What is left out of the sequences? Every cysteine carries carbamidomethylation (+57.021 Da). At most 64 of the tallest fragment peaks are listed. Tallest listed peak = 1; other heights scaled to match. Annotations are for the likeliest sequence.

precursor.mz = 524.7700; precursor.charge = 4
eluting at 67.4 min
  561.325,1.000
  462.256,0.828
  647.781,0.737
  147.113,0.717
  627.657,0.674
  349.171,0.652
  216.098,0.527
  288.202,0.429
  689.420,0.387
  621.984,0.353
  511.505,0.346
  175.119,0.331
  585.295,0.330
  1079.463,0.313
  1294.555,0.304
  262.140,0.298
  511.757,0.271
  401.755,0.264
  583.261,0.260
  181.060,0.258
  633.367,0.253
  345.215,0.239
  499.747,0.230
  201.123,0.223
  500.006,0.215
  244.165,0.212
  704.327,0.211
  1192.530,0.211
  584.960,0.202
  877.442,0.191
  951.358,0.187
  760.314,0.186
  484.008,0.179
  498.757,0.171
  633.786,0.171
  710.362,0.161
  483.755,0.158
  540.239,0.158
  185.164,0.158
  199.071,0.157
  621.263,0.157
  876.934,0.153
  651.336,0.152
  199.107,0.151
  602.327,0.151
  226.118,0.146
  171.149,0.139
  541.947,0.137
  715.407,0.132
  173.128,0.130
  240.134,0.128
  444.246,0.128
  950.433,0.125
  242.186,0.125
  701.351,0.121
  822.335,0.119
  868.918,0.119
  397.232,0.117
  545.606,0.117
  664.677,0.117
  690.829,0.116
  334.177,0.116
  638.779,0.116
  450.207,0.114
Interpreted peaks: 147.113: y1, 173.128: internal LS-28, 199.071: b2-17, 201.123: internal LS, 216.098: b2, 242.186: internal IK, 262.140: y2, 345.215: y6^2, 349.171: y3, 401.755: y7^2, 444.246: y4-18, 462.256: y4, 541.947: y13^3, 545.606: b13^3, 561.325: y5, 583.261: b9^2, 584.960: y14^3, 585.295: y14^3 13C, 627.657: y15^3, 638.779: b10-18^2, 647.781: b10^2, 689.420: y6, 704.327: b11^2, 876.934: y14^2, 877.442: y14^2 13C, 1294.555: b10
Call: SQKEDRYEEEIKVLSDK
Confidence: very strong, 99%
Modifications: none | Backbone bonds with an ion: 11 of 16 | Taxon: Homo sapiens | Neutral mass: 2095.051 Da

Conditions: The material is from Homo sapiens. Extracellular matrix remodelling in varicose saphenous veins was compared with normal saphenous veins using proteomics. ECM proteins were sequentially extracted with NaCl and guanidine hydrochloride from tissue of six patients per group. Experimental condition: material: saphenous vein tissue; clinical group: normal saphenous vein; extract: 4 M guanidine hydrochloride extract. Fragmentation: HCD.